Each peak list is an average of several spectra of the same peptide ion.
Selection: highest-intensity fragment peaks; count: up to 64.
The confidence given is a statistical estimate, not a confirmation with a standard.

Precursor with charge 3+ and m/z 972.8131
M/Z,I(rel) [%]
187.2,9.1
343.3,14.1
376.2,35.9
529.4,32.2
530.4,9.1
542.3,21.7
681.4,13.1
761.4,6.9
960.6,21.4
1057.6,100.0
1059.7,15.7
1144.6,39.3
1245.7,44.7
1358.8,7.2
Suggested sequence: IQTPTDEVVVPYDTLTSPPEDLEETK - 60%
Ions assigned:
343.3,b3
529.4,y9^2
960.6,y8
1057.6,y9
1144.6,y10
1245.7,y11
1358.8,y12

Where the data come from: organism=Zea mays. Peptides were fragmented with HCD. Fragments were measured at unit resolution, so match them within 0.5 m/z.